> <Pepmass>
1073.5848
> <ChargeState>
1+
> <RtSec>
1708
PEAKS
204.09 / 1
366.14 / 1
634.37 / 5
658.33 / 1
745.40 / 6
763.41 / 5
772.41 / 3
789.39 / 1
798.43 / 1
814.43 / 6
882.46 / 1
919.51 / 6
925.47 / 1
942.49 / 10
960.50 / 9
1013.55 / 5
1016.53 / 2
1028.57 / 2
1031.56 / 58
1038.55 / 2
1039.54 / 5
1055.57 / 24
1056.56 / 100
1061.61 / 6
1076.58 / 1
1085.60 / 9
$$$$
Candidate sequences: {"GPREAFRQL": "99%"}
Mods: none; Calculated monoisotopic mass: 1072.5778 Da; Precursor mass error: -0.2 ppm; Bond coverage: 6 of 8; Taxon: Homo sapiens; Order taken from the database: G1-P2, A5-F6
Peak labels:
634.37,y5
763.41,y6
919.51,y7
658.33,b6
814.43,b7
942.49,b8
745.40,y6-H2O
925.47,b8-NH3
1055.57,precursor-H2O
1056.56,precursor-NH3

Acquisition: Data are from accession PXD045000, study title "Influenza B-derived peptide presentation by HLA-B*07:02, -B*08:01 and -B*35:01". Species sampled: Homo sapiens. Conditions of this sample: strain: C1R.B*07:02; material: B-lymphoblastoid cells; genotype: transfected with HLA-B*07:02; treatment: uninfected; extract: HLA class I peptides immunopurified with W6/32 antibody; fraction: pool 5. These are peptides measured without any protease digest. Recorded on Q Exactive.